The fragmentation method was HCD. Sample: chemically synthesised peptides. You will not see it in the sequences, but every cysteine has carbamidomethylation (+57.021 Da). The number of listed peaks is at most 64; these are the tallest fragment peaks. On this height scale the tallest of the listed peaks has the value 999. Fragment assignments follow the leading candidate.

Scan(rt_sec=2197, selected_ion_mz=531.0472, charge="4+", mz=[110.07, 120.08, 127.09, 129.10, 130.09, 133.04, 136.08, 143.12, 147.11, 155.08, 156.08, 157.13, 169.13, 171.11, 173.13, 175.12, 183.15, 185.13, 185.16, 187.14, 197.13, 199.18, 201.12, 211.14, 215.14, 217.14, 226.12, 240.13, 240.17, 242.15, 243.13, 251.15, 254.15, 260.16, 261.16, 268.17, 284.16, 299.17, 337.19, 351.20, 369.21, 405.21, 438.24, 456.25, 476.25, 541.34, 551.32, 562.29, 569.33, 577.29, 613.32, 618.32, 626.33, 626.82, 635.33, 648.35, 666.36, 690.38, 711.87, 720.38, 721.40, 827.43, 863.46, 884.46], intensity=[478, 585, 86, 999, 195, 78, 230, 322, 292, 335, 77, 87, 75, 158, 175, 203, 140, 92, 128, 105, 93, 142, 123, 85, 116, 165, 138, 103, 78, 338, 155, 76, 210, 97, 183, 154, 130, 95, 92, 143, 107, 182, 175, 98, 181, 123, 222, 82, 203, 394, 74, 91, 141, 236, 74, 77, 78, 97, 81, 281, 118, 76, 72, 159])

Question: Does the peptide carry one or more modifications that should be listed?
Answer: No reportable modification.

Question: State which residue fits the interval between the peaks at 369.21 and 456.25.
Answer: The gap amounts to 87.04; the matching residue is serine (S) at residue mass 87.03.

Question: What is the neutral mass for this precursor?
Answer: Neutral mass: 2120.160 Da; formula: (m/z − 1.00728) × 4.

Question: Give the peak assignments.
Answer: {"129.10": "y1-H2O", "110.07": "imm H", "577.29": "y6", "242.15": "internal-IQ", "155.08": "b2", "143.12": "internal-GL-CO", "147.11": "y1", "720.38": "y14 2+", "626.82": "y12-NH3 2+", "551.32": "b6-H2O", "569.33": "b6", "130.09": "y1-NH3", "261.16": "y2", "405.21": "y4", "476.25": "y5", "438.24": "b5-H2O", "173.13": "internal-SL-CO", "884.46": "y9", "171.11": "internal-GL", "268.17": "b3", "351.20": "b4-H2O", "626.33": "y12-H2O 2+", "201.12": "internal-SL", "541.34": "a6", "215.14": "internal-LT", "369.21": "b4", "187.14": "internal-LT-CO", "456.25": "b5", "690.38": "y7", "299.17": "internal-GIQ", "197.13": "internal-LT-H2O", "127.09": "a2", "562.29": "y11-H2O 2+", "711.87": "y14-NH3 2+", "240.17": "a3", "827.43": "y8", "251.15": "internal-HI", "635.33": "y12 2+"}

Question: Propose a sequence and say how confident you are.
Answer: PGLTSLIGIQEKGHITAGSNK
How sure: high
Other possibilities: none in contention

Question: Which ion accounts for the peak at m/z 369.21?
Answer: m/z 369.21 is due to b4, that is, the first 4 residues (PGLT), charge 1+.

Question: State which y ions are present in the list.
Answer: y1, y2, y4, y5, y6, y7, y8, y9, y12 and y14.

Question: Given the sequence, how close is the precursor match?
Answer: The calculated m/z equals 531.0470; accordingly, the error equals +0.3 ppm.

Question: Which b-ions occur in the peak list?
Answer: b2, b3, b4, b5 and b6.